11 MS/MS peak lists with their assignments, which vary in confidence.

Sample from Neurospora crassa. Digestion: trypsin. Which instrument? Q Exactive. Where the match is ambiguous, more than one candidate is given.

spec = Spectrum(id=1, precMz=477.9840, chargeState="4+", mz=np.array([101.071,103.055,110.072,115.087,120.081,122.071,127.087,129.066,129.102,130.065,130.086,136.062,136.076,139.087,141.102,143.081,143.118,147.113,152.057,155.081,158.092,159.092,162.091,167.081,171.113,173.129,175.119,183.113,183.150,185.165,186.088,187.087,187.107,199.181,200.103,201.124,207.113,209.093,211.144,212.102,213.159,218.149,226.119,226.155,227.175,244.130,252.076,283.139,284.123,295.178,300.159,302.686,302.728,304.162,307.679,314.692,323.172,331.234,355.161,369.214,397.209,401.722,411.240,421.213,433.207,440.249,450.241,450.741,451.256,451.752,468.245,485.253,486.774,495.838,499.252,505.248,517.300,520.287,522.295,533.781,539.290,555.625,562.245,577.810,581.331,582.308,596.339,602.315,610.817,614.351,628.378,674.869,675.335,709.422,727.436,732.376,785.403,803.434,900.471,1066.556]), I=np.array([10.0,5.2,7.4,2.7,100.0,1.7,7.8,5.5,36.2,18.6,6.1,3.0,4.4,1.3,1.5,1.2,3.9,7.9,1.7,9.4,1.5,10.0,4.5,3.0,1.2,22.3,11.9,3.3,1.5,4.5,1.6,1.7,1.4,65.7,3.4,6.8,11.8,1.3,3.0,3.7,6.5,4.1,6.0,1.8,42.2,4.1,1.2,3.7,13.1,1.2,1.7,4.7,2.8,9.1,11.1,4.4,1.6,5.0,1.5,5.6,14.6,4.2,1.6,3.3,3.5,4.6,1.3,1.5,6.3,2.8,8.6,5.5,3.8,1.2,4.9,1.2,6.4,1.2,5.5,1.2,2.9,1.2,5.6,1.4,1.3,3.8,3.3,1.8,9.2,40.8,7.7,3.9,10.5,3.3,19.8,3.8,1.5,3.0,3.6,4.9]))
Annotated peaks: 175.12 y1+, 304.16 y2+, 433.21 y3+, 562.25 y4+, 675.34 y5+, 803.43 y6+, 900.47 y7+, 450.74 y7++, 158.09 y1-NH3+, 785.40 y6-H2O+, 485.25 y8-H3PO4++, 1066.56 y9-H3PO4+, 533.78 y9-H3PO4++, 582.31 y10-H3PO4++, 610.82 y11-H3PO4++, 674.87 y12-H3PO4++, 732.38 y13-H3PO4++, 207.11 a2+, 120.08 imm(F)
Proposed peptide: FSLDKGPPS[Phospho]PKLEEER, probability 0.99

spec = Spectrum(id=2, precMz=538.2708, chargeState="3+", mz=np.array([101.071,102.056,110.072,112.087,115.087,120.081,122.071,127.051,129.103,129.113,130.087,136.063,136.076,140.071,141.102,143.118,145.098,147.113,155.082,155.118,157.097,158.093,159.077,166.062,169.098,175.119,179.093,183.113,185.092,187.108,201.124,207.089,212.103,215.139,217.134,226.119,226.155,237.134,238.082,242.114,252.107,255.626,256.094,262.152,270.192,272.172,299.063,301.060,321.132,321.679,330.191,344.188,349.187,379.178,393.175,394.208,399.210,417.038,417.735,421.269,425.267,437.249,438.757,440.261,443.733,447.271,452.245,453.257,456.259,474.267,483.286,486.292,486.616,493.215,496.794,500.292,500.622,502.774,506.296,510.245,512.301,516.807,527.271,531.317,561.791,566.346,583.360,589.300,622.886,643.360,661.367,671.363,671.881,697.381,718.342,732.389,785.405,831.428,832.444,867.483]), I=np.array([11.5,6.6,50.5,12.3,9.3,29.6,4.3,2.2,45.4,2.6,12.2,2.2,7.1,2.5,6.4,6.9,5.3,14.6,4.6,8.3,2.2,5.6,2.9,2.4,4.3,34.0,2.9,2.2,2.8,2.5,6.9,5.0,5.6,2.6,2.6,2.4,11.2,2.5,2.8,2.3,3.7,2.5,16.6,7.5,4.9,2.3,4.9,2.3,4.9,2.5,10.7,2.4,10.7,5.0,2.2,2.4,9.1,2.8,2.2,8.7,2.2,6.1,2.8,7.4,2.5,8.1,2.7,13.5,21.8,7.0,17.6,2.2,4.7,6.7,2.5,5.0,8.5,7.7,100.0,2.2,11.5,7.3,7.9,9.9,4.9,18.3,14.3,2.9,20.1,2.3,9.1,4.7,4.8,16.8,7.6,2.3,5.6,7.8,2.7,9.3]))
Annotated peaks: 175.12 y1+, 262.15 y2+, 399.21 y3+, 527.27 y4+, 697.38 y6+, 349.19 y6++, 867.48 y8+, 502.77 y9++, 158.09 y1-NH3+, 510.25 y4-NH3+, 255.63 y4-NH3++, 643.36 y12-H3PO4++, 212.10 b2-H2O+, 393.18 b7-H2O++, 101.07 a1+, 110.07 imm(H), 112.09 imm(R-NH3), 129.11 imm(R)
Proposed peptide: QTS[Phospho]IVHGIGIQHSR, probability 0.85 / QT[Phospho]SIVHGIGIQHSR, probability 0.15

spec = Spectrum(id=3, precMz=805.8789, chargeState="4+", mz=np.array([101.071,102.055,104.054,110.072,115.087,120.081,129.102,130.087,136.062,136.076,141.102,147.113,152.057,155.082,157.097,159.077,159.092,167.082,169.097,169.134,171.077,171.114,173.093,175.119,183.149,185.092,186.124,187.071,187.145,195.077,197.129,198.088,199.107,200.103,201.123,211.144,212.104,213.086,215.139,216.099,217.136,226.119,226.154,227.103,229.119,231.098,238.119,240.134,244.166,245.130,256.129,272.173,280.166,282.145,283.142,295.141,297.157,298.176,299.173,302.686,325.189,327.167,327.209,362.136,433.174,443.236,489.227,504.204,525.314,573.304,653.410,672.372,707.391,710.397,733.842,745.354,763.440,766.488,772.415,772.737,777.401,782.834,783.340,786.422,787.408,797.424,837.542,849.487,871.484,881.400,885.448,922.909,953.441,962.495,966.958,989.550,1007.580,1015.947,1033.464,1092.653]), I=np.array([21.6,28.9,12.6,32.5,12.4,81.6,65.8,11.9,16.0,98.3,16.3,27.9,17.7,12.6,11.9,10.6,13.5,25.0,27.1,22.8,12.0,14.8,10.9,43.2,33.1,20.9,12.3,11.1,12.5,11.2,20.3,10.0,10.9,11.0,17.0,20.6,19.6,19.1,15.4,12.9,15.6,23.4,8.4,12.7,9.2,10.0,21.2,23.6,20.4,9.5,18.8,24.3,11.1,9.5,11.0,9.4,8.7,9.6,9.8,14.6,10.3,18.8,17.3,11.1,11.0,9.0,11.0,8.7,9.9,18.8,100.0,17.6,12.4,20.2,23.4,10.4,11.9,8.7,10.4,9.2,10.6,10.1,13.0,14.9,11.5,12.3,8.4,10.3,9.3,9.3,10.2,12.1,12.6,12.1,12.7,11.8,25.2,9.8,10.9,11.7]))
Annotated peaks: 147.11 y1+, 244.17 y2+, 186.12 y5+++, 653.41 y6+, 327.21 y6++, 766.49 y7+, 1092.65 y11+, 489.23 b4+, 129.10 y1-H2O+, 130.09 y1-NH3+, 226.15 y2-H2O+, 782.83 b14-H3PO4++, 1015.95 b19-H3PO4++, 102.06 imm(E), 104.05 imm(M), 783.34 b14-H3PO4++ iso1
Proposed peptide: NSMRPAT[Phospho]ESREGS[Phospho]VPNSPAPSAALPVGRPK, probability 0.30 / NSMRPATES[Phospho]REGS[Phospho]VPNSPAPSAALPVGRPK, probability 0.25 / NSMRPAT[Phospho]ES[Phospho]REGSVPNSPAPSAALPVGRPK, probability 0.15 / NS[Phospho]MRPATESREGS[Phospho]VPNSPAPSAALPVGRPK, probability 0.05

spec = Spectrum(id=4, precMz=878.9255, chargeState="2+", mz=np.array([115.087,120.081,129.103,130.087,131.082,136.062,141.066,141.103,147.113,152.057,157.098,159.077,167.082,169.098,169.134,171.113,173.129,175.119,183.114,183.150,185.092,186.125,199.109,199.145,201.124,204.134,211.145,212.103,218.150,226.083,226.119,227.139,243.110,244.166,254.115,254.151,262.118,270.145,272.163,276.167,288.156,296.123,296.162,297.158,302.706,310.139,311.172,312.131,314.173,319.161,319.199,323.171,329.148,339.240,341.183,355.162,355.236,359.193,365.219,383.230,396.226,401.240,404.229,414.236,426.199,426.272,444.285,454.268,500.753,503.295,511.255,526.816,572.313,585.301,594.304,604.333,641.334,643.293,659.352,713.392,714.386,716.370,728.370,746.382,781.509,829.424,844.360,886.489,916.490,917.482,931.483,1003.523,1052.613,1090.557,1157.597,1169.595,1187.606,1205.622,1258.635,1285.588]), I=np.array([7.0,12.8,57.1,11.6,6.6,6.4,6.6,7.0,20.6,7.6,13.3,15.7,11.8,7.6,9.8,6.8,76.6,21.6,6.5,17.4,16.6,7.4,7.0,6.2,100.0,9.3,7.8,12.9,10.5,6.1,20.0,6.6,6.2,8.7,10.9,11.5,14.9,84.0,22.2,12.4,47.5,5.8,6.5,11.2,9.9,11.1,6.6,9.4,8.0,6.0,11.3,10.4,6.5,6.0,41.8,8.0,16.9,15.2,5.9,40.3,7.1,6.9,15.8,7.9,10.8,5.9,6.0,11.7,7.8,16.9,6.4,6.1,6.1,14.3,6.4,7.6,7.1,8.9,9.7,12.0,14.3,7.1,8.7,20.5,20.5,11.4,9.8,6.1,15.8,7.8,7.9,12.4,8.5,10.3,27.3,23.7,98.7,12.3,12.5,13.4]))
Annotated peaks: 175.12 y1+, 276.17 y2+, 404.23 y3+, 503.30 y4+, 844.36 y7+, 1285.59 y12+, 643.29 y12++, 201.12 b2+, 288.16 b3+, 401.24 b4+, 572.31 y5-H3PO4+, 659.35 y6-H3PO4+, 746.38 y7-H3PO4+, 916.49 y9-H3PO4+, 1003.52 y10-H3PO4+, 1090.56 y11-H3PO4+, 1187.61 y12-H3PO4+, 594.30 y12-H3PO4++, 1258.64 y13-H3PO4+, 183.11 b2-H2O+, 270.15 b3-H2O+, 383.23 b4-H2O+, 454.27 b5-H2O+, 173.13 a2+, 141.10 int(AP-CO), 157.10 int(PS-CO), 167.08 int(PS-H2O), 169.10 int(AP), 171.11 int(GL), 185.09 int(PS), 254.15 int(SLA-H2O), 272.16 int(SLA), 329.15 int(PSSG)
Proposed peptide: SISLAPSSGLSSS[Phospho]VQTR, probability 0.80 / SISLAPSSGLSS[Phospho]SVQTR, probability 0.10

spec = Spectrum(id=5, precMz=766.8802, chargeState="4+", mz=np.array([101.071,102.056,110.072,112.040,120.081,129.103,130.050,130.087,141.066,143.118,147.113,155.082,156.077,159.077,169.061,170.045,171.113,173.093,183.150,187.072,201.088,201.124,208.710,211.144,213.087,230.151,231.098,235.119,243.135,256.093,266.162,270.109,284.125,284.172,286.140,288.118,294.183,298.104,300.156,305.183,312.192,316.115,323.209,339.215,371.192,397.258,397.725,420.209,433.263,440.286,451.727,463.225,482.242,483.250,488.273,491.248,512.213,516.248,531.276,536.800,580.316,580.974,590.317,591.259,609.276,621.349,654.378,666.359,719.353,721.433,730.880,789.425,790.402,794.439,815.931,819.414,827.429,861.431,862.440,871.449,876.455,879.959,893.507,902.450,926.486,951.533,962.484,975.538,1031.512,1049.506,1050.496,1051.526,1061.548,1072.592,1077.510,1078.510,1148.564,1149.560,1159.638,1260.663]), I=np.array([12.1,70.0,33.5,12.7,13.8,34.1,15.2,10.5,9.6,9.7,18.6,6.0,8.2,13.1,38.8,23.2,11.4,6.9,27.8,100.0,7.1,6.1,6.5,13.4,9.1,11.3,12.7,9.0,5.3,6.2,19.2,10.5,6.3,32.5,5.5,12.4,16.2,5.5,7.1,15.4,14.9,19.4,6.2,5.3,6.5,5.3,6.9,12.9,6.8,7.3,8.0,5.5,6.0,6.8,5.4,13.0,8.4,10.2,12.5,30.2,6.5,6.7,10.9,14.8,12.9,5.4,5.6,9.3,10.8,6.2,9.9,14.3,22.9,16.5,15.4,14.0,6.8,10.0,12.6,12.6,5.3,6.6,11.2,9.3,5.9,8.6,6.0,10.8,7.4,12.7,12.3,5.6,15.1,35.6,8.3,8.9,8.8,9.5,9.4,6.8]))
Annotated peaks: 147.11 y1+, 284.17 y2+, 397.26 y3+, 621.35 y5+, 975.54 y8+, 488.27 y8++, 1072.59 y9+, 536.80 y9++, 580.32 y10++, 1260.66 y11+, 666.36 y12++, 730.88 y13++, 815.93 y15++, 879.96 y16++, 130.05 b1+, 187.07 b2+, 316.12 b3+, 129.10 y1-H2O+, 130.09 y1-NH3+, 266.16 y2-H2O+, 871.45 y16-NH3++, 169.06 b2-H2O+, 298.10 b3-H2O+, 1149.56 b22-NH3++, 102.06 a1+, 159.08 a2+, 288.12 a3+, 143.12 int(AV-CO), 155.08 int(AT-H2O), 171.11 int(AV), 173.09 int(AT), 183.15 int(PL-CO), 201.09 int(EA), 211.14 int(PL), 230.15 int(TK), 243.14 int(LE), 284.13 int(GEP), 286.14 int(TSP), 294.18 int(PLT-H2O), 300.16 int(GLE), 312.19 int(PLT), 323.21 int(PPK), 371.19 int(GLEA), 440.29 int(PLTK), 101.07 imm(Q), 110.07 imm(H)
Proposed peptide: [Acetyl]-SGEPLTKVDS[Phospho]AVQGLEATSPPKESHIHK, probability 0.70 / [Acetyl]-SGEPLT[Phospho]KVDSAVQGLEATSPPKESHIHK, probability 0.30

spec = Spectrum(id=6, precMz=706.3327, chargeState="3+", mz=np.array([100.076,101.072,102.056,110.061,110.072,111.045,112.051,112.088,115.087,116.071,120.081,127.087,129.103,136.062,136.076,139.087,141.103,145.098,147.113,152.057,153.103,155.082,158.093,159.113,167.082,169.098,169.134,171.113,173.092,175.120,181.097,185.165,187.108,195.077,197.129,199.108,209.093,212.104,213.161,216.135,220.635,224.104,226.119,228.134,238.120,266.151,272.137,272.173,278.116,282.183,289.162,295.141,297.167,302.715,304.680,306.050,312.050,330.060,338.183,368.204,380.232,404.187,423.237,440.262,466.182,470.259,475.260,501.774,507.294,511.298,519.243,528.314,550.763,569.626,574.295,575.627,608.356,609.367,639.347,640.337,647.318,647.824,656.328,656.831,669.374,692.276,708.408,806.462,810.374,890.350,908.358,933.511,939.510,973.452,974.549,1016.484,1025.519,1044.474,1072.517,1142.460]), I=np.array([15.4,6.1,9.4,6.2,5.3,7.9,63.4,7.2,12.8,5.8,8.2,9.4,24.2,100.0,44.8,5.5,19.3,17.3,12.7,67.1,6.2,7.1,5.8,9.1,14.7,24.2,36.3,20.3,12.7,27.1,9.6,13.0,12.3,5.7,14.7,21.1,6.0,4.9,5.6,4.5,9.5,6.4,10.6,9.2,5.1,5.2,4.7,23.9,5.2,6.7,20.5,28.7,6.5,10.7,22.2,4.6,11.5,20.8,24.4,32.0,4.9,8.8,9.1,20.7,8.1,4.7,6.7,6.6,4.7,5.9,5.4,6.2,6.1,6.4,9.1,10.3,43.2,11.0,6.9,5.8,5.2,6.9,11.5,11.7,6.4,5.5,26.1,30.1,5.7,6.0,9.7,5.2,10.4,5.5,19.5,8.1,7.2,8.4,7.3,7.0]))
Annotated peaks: 175.12 y1+, 440.26 y4+, 220.64 y4++, 511.30 y5+, 608.36 y6+, 304.68 y6++, 806.46 y8+, 974.55 y10+, 466.18 b4+, 692.28 b6+, 908.36 b8+, 1142.46 b10+, 158.09 y1-NH3+, 423.24 y4-NH3+, 368.20 b4-H3PO4+, 810.37 b8-H3PO4+, 890.35 b8-H2O+, 973.45 b9-H3PO4+, 1044.47 b10-H3PO4+, 266.15 int(PAP), 102.06 imm(E), 112.09 imm(R-NH3), 136.08 imm(Y)
Proposed peptide: RGAT[Phospho]PESEYAPAPTPAPPAR isolated at M+1, probability 0.90

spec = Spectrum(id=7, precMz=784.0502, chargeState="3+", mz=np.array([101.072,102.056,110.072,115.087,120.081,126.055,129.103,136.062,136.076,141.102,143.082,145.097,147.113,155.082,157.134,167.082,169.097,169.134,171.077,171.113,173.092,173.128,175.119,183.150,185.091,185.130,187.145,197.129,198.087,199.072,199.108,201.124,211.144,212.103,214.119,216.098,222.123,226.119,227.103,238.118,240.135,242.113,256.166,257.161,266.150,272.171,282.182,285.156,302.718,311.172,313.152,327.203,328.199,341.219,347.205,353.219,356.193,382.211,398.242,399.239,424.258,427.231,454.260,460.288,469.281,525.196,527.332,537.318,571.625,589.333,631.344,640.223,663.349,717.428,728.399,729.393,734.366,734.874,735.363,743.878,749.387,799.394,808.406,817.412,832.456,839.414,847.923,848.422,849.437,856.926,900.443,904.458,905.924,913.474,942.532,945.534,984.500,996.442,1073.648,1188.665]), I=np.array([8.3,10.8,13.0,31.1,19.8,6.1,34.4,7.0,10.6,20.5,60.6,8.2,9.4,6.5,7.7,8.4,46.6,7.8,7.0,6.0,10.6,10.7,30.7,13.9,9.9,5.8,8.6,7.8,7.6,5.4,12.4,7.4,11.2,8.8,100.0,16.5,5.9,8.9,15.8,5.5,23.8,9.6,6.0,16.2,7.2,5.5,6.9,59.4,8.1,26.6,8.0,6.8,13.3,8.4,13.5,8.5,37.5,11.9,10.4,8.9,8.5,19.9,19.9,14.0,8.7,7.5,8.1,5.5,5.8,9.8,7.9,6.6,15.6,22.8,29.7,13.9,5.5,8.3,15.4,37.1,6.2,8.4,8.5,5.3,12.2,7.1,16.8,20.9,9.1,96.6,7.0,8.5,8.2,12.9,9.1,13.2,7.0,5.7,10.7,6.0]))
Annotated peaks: 175.12 y1+, 347.21 y3+, 460.29 y4+, 589.33 y5+, 717.43 y6+, 832.46 y7+, 945.53 y8+, 1073.65 y9+, 537.32 y9++, 1188.67 y10+, 905.92 y15++, 143.08 b2+, 214.12 b3+, 285.16 b4+, 356.19 b5+, 427.23 b6+, 743.88 y13-H3PO4++, 808.41 y14-H3PO4++, 856.93 y15-H3PO4++, 913.47 y16-H3PO4++, 984.50 y18-H3PO4++, 115.09 a2+, 257.16 a4+, 328.20 a5+, 399.24 a6+, 145.10 int(AT-CO), 155.08 int(AT-H2O), 157.13 int(AL-CO), 173.09 int(AT), 183.15 int(LP-CO), 185.13 int(AL), 199.11 int(PE-CO), 211.14 int(LP), 227.10 int(PE), 256.17 int(AAL), 282.18 int(ALP), 327.20 int(AAAL), 353.22 int(AALP), 102.06 imm(E)
Proposed peptide: AAAAAALPES[Phospho]NDDKLDKEIATR, probability 0.99

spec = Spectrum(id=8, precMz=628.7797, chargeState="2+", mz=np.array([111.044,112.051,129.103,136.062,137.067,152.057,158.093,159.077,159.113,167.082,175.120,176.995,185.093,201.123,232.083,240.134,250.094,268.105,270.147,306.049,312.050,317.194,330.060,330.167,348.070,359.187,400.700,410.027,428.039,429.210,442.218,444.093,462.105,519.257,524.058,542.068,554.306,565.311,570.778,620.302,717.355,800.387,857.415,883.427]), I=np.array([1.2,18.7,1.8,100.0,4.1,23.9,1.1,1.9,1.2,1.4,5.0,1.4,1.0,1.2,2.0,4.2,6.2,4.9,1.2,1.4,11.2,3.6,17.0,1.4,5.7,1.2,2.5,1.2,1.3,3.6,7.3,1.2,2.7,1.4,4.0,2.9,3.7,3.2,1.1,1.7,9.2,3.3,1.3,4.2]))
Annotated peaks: 175.12 y1+, 317.19 y3+, 519.26 y5+, 620.30 y6+, 717.36 y7+, 159.08 b2+, 158.09 y1-NH3+, 800.39 y8-H3PO4+, 400.70 y8-H3PO4++, 240.13 b3-H2O+
Proposed peptide: ASVTT[Phospho]PTSDAAR, probability 0.90

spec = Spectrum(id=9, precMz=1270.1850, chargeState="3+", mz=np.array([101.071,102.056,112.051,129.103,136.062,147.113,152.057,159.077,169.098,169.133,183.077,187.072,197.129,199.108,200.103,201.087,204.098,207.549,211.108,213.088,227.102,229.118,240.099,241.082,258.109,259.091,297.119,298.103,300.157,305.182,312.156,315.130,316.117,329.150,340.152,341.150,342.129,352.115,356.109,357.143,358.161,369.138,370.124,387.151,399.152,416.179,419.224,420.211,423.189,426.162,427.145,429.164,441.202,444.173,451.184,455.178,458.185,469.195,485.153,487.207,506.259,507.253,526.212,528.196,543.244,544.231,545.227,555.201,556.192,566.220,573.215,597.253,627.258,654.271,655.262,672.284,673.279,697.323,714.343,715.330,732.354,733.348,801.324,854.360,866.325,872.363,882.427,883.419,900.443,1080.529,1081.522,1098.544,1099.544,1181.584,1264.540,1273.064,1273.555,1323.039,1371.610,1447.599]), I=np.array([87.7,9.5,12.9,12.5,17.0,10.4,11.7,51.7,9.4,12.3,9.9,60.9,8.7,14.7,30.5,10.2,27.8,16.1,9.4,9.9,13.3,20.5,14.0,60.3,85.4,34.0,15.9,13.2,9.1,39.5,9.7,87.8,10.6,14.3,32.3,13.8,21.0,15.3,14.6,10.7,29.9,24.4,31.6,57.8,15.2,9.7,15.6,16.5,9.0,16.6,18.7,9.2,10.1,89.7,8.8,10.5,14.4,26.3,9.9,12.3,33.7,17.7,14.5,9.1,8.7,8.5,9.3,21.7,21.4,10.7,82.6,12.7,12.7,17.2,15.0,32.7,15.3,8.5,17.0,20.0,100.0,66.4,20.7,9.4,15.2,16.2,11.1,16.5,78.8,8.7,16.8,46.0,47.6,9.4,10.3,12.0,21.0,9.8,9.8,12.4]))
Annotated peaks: 147.11 y1+, 305.18 y3+, 419.22 y4+, 506.26 y5+, 732.35 y7+, 900.44 y9+, 1098.54 y11+, 187.07 b2+, 315.13 b3+, 444.17 b4+, 573.22 b5+, 672.28 b6+, 801.32 b7+, 872.36 b8+, 129.10 y1-H2O+, 714.34 y7-H2O+, 715.33 y7-NH3+, 882.43 y9-H2O+, 883.42 y9-NH3+, 1080.53 y11-H2O+, 1081.52 y11-NH3+, 1181.58 y12-H3PO4+, 297.12 b3-H2O+, 298.10 b3-NH3+, 426.16 b4-H2O+, 427.15 b4-NH3+, 555.20 b5-H2O+, 556.19 b5-NH3+, 654.27 b6-H2O+, 655.26 b6-NH3+, 854.36 b8-H2O+, 159.08 a2+, 416.18 a4+, 169.10 int(AP), 169.13 int(PV-CO), 183.08 int(EA-H2O), 197.13 int(PV), 199.11 int(PT), 200.10 int(AQ), 201.09 int(EA), 211.11 int(EV-H2O), 227.10 int(PE), 229.12 int(EV), 240.10 int(QE-H2O), 241.08 int(EE-H2O), 258.11 int(QE), 259.09 int(EE), 300.16 int(VEA), 316.12 int(ADE), 340.15 int(EEV-H2O), 342.13 int(PED), 358.16 int(EEV), 369.14 int(QEE-H2O), 387.15 int(QEE), 429.16 int(PEDS), 441.20 int(VPED), 458.19 int(AQEE), 487.21 int(EEVE), 566.22 int(PEDSH), 101.07 imm(Q), 102.06 imm(E), 1099.54 y11+ iso1
Proposed peptide: DAQEEVEAPVPEDSHNADETAGS[Phospho]AT[Phospho]PTPAPESNGTK, probability 0.30 / DAQEEVEAPVPEDSHNADET[Phospho]AGSAT[Phospho]PTPAPESNGTK, probability 0.20 / DAQEEVEAPVPEDS[Phospho]HNADETAGSAT[Phospho]PTPAPESNGTK, probability 0.15 / DAQEEVEAPVPEDS[Phospho]HNADETAGS[Phospho]ATPTPAPESNGTK, probability 0.10

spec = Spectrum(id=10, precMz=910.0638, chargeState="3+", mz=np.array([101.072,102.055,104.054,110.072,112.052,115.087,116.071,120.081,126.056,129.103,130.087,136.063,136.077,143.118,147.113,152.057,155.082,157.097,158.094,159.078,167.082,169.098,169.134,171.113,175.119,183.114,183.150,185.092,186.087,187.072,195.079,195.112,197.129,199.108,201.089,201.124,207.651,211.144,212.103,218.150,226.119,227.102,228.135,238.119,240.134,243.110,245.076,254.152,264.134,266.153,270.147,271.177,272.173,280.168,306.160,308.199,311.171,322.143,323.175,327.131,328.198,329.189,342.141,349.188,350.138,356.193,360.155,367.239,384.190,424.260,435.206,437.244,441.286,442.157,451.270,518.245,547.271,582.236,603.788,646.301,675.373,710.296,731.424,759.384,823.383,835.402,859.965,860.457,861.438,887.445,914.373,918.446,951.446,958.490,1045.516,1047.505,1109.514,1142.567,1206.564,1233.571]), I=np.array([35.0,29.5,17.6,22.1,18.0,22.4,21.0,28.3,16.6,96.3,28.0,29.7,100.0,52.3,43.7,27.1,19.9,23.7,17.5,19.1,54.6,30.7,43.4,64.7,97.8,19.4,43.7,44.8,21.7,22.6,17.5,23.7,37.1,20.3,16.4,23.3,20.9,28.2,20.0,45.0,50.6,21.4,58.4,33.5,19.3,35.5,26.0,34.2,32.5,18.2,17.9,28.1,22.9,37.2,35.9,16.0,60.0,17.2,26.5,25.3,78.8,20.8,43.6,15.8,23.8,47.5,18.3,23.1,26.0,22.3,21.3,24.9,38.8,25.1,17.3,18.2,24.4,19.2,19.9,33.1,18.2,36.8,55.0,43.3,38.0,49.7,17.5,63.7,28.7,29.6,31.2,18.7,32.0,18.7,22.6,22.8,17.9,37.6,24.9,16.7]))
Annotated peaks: 175.12 y1+, 306.16 y2+, 435.21 y3+, 582.24 y4+, 710.30 y5+, 823.38 y6+, 951.45 y7+, 1109.51 y9+, 1206.56 y10+, 603.79 y10++, 171.11 b2+, 158.09 y1-NH3+, 646.30 y5-CH4SO+, 759.38 y6-CH4SO+, 887.45 y7-CH4SO+, 1045.52 y9-CH4SO+, 1142.57 y10-CH4SO+, 424.26 b5-H2O+, 143.12 a2+, 101.07 imm(Q), 102.06 imm(E), 104.05 imm(M)
Proposed peptide: GILSAS[Phospho]PPATTSDEDPSAQLQM[Oxidation]EMR, probability 0.55 / GILS[Phospho]ASPPATTSDEDPSAQLQM[Oxidation]EMR, probability 0.20

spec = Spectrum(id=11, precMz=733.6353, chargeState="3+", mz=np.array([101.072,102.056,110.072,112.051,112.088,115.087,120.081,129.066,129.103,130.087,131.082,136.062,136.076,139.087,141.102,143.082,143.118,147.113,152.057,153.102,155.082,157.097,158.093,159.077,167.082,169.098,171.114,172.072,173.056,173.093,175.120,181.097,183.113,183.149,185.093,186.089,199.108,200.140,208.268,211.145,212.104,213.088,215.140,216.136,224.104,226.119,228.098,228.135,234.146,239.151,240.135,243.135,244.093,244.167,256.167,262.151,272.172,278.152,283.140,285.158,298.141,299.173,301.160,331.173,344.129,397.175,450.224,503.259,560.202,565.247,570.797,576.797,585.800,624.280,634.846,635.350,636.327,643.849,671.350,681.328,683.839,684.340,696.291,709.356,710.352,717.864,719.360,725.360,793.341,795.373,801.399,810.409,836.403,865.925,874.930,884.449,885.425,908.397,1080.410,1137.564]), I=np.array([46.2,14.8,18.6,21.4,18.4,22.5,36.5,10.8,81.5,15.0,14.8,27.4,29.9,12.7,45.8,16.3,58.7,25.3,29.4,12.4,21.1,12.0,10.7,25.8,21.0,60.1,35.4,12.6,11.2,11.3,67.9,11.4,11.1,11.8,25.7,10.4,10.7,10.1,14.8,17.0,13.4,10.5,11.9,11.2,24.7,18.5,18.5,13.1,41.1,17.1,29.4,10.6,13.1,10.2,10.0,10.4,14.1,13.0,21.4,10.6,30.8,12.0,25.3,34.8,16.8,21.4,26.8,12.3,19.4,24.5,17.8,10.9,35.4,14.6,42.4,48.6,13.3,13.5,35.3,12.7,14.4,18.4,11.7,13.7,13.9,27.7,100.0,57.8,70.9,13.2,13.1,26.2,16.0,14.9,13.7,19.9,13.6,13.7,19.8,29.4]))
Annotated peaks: 147.11 y1+, 234.15 y2+, 450.22 y4+, 565.25 y5+, 696.29 y6+, 793.34 y7+, 397.18 y7++, 1080.41 y10+, 159.08 b2+, 129.10 y1-H2O+, 130.09 y1-NH3+, 216.14 y2-H2O+, 228.10 b3-H3PO4+, 624.28 b7-H3PO4+, 131.08 a2+, 101.07 imm(Q)
Proposed peptide: SAS[Phospho]PGQNLNGLGDDPMDTDSK, probability 0.85